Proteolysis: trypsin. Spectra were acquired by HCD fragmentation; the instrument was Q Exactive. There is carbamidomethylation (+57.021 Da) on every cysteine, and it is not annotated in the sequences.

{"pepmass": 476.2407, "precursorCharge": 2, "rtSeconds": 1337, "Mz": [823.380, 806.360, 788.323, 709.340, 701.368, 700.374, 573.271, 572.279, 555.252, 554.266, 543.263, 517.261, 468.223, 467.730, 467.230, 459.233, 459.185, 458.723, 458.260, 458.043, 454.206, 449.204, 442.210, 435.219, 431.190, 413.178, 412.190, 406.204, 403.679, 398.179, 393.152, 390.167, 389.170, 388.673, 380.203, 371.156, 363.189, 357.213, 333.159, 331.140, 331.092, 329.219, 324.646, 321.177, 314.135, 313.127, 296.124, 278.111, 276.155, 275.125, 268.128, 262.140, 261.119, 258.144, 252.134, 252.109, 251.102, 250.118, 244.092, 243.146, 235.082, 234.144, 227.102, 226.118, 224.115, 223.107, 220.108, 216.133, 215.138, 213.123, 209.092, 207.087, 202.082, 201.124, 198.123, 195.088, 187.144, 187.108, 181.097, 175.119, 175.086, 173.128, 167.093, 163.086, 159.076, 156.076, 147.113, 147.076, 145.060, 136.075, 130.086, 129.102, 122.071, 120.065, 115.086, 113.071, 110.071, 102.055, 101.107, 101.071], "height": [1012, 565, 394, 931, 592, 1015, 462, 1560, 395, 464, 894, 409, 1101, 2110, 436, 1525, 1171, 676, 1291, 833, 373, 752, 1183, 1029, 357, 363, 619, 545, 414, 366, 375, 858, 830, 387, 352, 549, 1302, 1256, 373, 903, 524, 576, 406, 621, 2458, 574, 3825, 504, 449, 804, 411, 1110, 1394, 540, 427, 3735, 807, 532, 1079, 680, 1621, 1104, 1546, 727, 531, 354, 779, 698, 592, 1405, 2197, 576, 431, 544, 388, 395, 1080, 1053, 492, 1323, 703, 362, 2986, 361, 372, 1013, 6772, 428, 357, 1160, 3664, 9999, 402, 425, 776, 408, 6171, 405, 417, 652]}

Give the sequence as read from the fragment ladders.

A neutral mass of 950.467 Da follows from the precursor at m/z 476.2407 with charge 2+.

y ladder as read from the C-terminus, with water plus a proton (19.018) as the base:
y1 147.113: +128.095 = K
y2 234.144: +87.031 = S
y3 321.177: +87.033 = S
y4 435.219: +114.042 = N
y5 572.279: +137.060 = H
y6 709.340: +137.061 = H
y7 823.380: +114.040 = N
Beyond the last y ion, up to the whole peptide (MH+): 128.09 = K

We read the b series from the N-terminus, starting from a proton (1.007):
b2 243.146: +242.139 = a gap that fits E + L/I, or K + N (order open)
b3 380.203: +137.057 = H
b4 517.261: +137.058 = H

Calculated mass 950.468 Da; matched peptide KNHHNSSK.

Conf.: 99%
Labelled peaks: 129.102 [y1-H2O+] | 147.113 [y1+] | 110.071 [Imm-H] | 130.086 [y1-NH3+] | 467.730 [prec-NH3++] | 572.279 [y5+] | 234.144 [y2+] | 435.219 [y4+] | 823.380 [y7+] | 709.340 [y6+] | 389.170 [int. NHH] | 226.118 [b2-NH3+] | 216.133 [y2-H2O+] | 243.146 [b2+] | 321.177 [y3+] | 412.190 [y7++] | 806.360 [y7-NH3+] | 554.266 [y5-H2O+] | 467.230 [prec-H2O++] | 101.107 [a1+] | 403.679 [y7-NH3++] | 517.261 [b4+] | 555.252 [y5-NH3+] | 380.203 [b3+]